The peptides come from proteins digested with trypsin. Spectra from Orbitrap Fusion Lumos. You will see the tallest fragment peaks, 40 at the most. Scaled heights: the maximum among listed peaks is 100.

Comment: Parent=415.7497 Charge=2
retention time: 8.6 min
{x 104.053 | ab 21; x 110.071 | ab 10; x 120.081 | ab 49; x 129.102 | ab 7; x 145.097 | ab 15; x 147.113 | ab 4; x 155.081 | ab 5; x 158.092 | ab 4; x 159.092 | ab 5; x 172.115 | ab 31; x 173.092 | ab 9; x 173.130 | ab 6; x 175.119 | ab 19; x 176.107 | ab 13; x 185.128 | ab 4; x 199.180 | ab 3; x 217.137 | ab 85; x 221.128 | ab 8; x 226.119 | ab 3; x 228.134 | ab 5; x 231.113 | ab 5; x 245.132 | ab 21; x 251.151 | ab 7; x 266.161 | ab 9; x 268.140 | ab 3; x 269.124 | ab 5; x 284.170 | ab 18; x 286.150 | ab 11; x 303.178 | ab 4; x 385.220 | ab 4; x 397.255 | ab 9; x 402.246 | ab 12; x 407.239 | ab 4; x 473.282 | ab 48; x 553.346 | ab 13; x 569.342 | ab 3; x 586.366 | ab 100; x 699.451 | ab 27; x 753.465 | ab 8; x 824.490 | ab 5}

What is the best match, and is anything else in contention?
* MLLAVQR - 99%

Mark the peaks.
y1 +R 175.12
y2 +Q 303.18
y3 +V 402.25
y4 +A 473.28
y5 +L 586.37
y6 +L 699.45
b2 +ML 245.13
y1-17 158.09
y2-17 286.15
y3-17 385.22
y5-17 569.34
a2 217.14
prec-17(2+) 407.24
internal LA 185.13
internal VQ 228.13
Imm-M 104.05

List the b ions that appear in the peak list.
b2.

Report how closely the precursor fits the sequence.
The deviation from the calculated m/z of 415.7495 is +0.5 ppm.

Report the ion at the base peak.
It is y5 at m/z 586.366: the last 5 residues (LAVQR), charge 1+.